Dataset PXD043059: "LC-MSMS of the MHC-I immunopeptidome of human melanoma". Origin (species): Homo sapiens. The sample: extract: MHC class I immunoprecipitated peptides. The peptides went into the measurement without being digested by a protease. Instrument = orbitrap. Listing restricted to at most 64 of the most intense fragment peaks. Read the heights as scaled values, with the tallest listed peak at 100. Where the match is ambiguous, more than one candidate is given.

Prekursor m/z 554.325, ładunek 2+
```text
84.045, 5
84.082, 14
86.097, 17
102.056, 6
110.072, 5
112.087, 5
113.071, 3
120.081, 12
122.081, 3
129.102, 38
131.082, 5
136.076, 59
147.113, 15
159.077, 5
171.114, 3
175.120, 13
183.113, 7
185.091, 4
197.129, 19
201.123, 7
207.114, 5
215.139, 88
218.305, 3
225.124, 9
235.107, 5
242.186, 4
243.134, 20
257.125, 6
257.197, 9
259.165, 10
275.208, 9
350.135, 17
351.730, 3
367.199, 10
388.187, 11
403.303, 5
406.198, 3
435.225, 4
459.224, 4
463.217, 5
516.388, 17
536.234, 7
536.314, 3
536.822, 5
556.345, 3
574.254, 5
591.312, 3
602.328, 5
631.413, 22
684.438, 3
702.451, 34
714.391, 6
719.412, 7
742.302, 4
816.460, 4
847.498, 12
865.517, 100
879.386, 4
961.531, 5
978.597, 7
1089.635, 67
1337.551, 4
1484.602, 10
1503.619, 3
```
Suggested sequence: EIYADLKKK (99%)
Elemental formula: C51H86N12O15
Matched intensity: 68%
Bond coverage: 8 of 8
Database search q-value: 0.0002
Organism: Homo sapiens
Measured neutral mass: 1106.635 Da
Fragment ions:
mz,ion
147.113,y1
275.208,y2
403.303,y3
516.388,y4
631.413,y5
702.451,y6
351.730,y6++
865.517,y7
978.597,y8
243.134,b2
406.198,b3
961.531,b8
129.102,y1-H2O
257.197,y2-H2O
684.438,y6-H2O
847.498,y7-H2O
225.124,b2-H2O
388.187,b3-H2O
459.224,b4-H2O
574.254,b5-H2O
102.056,a1
215.139,a2
207.114,int(YA-CO)
235.107,int(YA)
242.186,int(LK)
350.135,int(YAD)
463.217,int(IYAD)
84.045,imm(E-H2O)
84.082,imm(K-NH3)
86.097,imm(L/I)
136.076,imm(Y)